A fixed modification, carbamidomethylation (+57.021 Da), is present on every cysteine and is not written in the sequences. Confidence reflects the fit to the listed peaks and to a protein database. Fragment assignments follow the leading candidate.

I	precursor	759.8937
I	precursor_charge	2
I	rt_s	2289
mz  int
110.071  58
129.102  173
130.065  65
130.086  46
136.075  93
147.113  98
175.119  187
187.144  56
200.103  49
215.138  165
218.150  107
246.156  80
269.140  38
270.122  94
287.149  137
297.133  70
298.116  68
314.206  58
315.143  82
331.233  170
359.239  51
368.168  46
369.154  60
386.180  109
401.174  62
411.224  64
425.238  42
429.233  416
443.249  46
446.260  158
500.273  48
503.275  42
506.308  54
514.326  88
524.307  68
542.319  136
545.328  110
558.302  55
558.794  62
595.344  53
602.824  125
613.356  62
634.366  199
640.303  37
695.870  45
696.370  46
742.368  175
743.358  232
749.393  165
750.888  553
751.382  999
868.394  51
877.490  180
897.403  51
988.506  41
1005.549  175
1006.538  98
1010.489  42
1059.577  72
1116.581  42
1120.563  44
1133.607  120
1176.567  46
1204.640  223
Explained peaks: {"175.119": "y1", "200.103": "AQ internal", "246.156": "y2", "287.149": "a2", "297.133": "b2-H2O", "298.116": "b2-NH3", "315.143": "b2", "359.239": "y3", "368.168": "b3-H2O", "369.154": "b3-NH3", "386.180": "b3", "503.275": "y8(2+)", "506.308": "y4", "558.302": "y9-H2O(2+)", "558.794": "y9-NH3(2+)", "602.824": "y10(2+)", "634.366": "y5", "695.870": "y11(2+)", "696.370": "y11(2+)+i", "749.393": "y6", "750.888": "p-H2O(2+)", "751.382": "p-NH3(2+)", "868.394": "b7-NH3", "877.490": "y7", "1005.549": "y8", "1116.581": "y9-NH3", "1133.607": "y9", "1204.640": "y10"}
Best candidate: QWAQQKDQFLAR (confidence 99%)
PTMs: none | Chemical formula: C68H103N21O19 | Calculated monoisotopic mass: 1517.7739 Da | Share of listed intensity explained: 54% | Backbone bonds with an ion: 11 of 11 | Species: Nasonia vitripennis

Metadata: Sample origin: Nasonia vitripennis. Protease for the digest: trypsin. MS used: Q Exactive HF.